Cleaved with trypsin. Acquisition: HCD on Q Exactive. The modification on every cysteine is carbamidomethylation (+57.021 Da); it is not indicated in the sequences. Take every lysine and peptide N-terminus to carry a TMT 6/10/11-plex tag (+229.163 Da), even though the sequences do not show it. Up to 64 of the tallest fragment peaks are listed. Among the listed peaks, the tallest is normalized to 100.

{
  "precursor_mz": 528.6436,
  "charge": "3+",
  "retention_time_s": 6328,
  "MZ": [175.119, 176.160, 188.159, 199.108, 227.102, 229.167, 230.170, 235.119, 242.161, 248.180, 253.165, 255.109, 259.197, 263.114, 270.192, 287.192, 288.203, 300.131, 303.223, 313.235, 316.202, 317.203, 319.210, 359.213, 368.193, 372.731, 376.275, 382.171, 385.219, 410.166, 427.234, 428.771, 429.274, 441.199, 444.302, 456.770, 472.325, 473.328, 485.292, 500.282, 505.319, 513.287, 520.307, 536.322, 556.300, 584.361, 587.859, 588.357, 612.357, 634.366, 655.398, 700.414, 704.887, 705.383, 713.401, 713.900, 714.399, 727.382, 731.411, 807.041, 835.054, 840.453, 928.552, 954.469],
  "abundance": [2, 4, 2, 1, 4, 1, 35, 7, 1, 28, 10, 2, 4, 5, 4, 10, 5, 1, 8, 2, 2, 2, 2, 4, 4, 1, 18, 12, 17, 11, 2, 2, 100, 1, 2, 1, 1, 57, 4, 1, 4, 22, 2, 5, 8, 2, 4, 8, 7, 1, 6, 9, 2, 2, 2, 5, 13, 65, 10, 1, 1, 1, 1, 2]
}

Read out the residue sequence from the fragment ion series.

The precursor, m/z 528.6436 with charge state 3+, has neutral mass 1582.909 Da.

The y ions, taken from the C-terminus, build up from water plus a proton (19.018):
y1 376.275: +357.257 = K(+229.16)
y2 473.328: +97.053 = P
y3 588.357: +115.029 = D
Last y -> MH+ (whole peptide): 995.56 = residues not identified by this step

b series read N-terminus first; origin at a proton (1.007):
b1 287.192: +286.185 = G with the terminal +229.16
b3 513.287: +226.095 = a gap that fits E + P (order open)
b4 612.357: +99.070 = V
b5 727.382: +115.025 = D

Across the two ladders, b 727.382 to the complement of y 588.357: 269.18 = a gap that fits L/I + R (order open)

Combined: G{226.095}VD{269.18}DPK. These steps give only the mass of each gap.

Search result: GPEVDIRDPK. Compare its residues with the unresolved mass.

226.095: PE, 226.095 by calculation
269.18: IR, 269.185 by calculation
The peptide's calculated mass is 1582.908 Da.

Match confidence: almost certain, 99%
Ion assignments:
ion	m/z
internal-PE-CO	199.108
internal-PE	227.102
intact tag	230.170
a1+	259.197
internal-IR	270.192
b1+	287.192
y4++	372.731
y1+	376.275
internal-DIR	385.219
y5++	429.274
internal-PEVD	441.199
y2+	473.328
a3+	485.292
b3+	513.287
y7++	536.322
b8++	556.300
a4+	584.361
y3+	588.357
b4+	612.357
b5+	727.382